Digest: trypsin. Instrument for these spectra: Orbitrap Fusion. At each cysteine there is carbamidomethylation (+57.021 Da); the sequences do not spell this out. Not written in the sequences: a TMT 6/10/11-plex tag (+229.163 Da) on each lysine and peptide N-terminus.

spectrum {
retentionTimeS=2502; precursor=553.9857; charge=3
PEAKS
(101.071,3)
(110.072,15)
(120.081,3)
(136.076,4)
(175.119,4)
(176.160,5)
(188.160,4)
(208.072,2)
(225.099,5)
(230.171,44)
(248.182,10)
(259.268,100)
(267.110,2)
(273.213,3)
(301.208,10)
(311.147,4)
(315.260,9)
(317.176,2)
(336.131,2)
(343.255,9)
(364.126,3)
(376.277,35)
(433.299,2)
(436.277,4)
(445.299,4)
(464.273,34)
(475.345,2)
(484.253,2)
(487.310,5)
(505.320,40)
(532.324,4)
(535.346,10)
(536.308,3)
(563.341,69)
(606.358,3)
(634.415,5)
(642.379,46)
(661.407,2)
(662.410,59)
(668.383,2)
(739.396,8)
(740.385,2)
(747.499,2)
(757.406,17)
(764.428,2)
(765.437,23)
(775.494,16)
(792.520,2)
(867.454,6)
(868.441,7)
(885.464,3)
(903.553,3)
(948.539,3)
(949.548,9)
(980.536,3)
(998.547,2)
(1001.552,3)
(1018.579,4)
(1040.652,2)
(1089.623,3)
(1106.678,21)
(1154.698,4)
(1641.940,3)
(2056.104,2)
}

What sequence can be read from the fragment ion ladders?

The neutral mass of the precursor (m/z 553.9857, 3+) is 1658.935 Da.

The y series goes from the C-terminus, and its starting value is water plus a proton (19.018):
y1 376.277: +357.259 = K(+229.16)
y2 505.320: +129.043 = E
y3 642.379: +137.059 = H
y4 757.406: +115.027 = tentatively D
y5 885.464: +128.058 = Q
y6 998.547: +113.083 = L/I
Gap between the last y ion and the whole peptide (MH+): 661.40 = an unassigned stretch

b ions: N-terminus first, starting mass one proton (1.007):
b1 301.208: +300.201 = A with the terminal +229.16
b2 464.273: +163.065 = Y
b3 563.341: +99.068 = V
b4 662.410: +99.069 = V
b5 775.494: +113.084 = L/I
b6 903.553: +128.059 = Q
b7 1018.579: +115.026 = tentatively D
Difference between MH+ less water and the last b ion: 623.35 = an unassigned stretch

That gives AYVVLQ<115.026>HEK; these steps do not settle the rest. L stands for leucine or isoleucine, which have the same mass.

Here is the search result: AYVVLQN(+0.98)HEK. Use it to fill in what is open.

- N(+0.98): calculated 115.027, observed 115.026
Peptide mass: 1658.940 Da (calculated).

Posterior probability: 99%
Labelled peaks: 101.07 (Imm-Q); 110.07 (Imm-H); 136.08 (Imm-Y); 230.17 (cleaved tag); 267.11 (internal HE); 273.21 (a(1)); 301.21 (b(1)); 376.28 (y(1)); 436.28 (a(2)); 464.27 (b(2)); 487.31 (y(2)-H2O); 505.32 (y(2)); 535.35 (a(3)); 563.34 (b(3)); 634.42 (a(4)); 642.38 (y(3)); 662.41 (b(4)); 739.40 (y(4)-H2O); 740.39 (y(4)-NH3); 747.50 (a(5)); 757.41 (y(4)); 775.49 (b(5)); 867.45 (y(5)-H2O); 868.44 (y(5)-NH3); 885.46 (y(5)); 903.55 (b(6)); 980.54 (y(6)-H2O); 998.55 (y(6)); 1001.55 (b(7)-NH3); 1018.58 (b(7))